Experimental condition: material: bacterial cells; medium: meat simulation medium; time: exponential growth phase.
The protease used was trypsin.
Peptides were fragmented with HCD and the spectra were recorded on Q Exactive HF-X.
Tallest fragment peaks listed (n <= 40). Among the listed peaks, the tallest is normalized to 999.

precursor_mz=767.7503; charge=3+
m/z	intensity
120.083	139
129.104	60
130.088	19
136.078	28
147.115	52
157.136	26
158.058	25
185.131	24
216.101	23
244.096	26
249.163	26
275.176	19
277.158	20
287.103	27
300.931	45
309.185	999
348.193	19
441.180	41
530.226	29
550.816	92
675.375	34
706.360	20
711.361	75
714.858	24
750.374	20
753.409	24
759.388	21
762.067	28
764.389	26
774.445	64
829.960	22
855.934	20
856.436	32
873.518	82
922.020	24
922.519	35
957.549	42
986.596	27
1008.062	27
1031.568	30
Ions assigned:
147.115 → y1
275.176 → y2
675.375 → y6
774.445 → y7
873.518 → y8
986.596 → y9
829.960 → y15^2
922.020 → y17^2
957.549 → y18^2
1008.062 → y19^2
158.058 → b1
287.103 → b2
530.226 → b5
714.858 → b13^2
764.389 → b14^2
129.104 → y1-18
130.088 → y1-17
441.180 → b4-18
753.409 → b7-18
706.360 → b13-17^2
762.067 → precursor-17^3
922.519 → y17^2 M+1
Likeliest peptide: [+43.0058]-NETAAIKEDGDKIVVESALQK
ID confidence: good, 85%
Next best: something unlisted - speculative, 15%
Modified residues: carbamylation on the N-terminus; Elemental formula: C97H165N27O37; Monoisotopic mass: 2300.1860 Da; Error: +18.7 ppm; Matched intensity: 31%; Protein: Large ribosomal subunit protein bL17 (rplQ, A0AAW9KBA1); Protein's organism: Carnobacterium maltaromaticum; Neutral mass: 2300.229 Da